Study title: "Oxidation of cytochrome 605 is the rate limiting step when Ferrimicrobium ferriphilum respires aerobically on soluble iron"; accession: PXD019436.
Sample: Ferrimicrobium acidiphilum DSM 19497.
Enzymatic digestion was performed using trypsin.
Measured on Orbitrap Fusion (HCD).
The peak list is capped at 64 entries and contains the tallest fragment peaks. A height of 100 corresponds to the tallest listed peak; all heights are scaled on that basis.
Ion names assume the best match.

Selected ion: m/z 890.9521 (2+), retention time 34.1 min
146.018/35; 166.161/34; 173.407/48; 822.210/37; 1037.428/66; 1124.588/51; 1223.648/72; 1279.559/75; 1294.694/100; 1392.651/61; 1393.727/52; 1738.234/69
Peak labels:
| m/z | ion |
|---|---|
| 1124.588 | y9 |
| 1223.648 | y10 +V |
| 1294.694 | y11 +A |
Proposed peptides:
  SANDVAVETITLQYEK, probability 0.60
Observed mass: 1779.890 Da